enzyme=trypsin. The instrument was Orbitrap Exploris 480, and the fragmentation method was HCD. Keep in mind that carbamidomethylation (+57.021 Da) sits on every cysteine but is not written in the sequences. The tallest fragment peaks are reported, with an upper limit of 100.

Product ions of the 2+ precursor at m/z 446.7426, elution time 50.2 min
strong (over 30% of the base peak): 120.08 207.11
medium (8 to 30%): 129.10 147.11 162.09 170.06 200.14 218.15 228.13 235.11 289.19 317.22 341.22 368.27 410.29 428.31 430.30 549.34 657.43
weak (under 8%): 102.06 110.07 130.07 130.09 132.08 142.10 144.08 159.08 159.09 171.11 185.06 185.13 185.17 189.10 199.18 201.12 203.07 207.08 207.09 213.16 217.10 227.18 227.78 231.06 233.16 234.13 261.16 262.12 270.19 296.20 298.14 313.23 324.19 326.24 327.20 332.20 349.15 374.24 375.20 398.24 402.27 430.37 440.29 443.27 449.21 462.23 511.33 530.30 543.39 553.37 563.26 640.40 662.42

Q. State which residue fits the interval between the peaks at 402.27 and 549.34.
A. Subtraction gives 147.07, which matches the residue mass of phenylalanine (F) (147.07).

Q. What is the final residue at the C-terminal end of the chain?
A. Lysine (K)

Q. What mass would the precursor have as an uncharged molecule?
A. With 1.00728 as the proton mass, (m/z − 1.00728) × 2 = 891.471 Da.

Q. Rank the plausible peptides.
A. DDLFLAAK
Confidence in the match: very high

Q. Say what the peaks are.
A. 120.08: immonium F, 218.15: y2, 147.11: y1, 129.10: y1-H2O, 200.14: y2-H2O, 549.34: y5, 289.19: y3, 130.09: y1-NH3, 231.06: b2, 402.27: y4, 203.07: a2, 662.42: y6, 332.20: FLA internal, 201.12: y2-NH3, 374.24: LFL internal
Looks chimeric with: SFNLIVAK (2+), giving 235.11: b2, 317.22: y3, 349.15: b3, 430.30: y4, 462.23: b4, 543.39: y5, 657.43: y6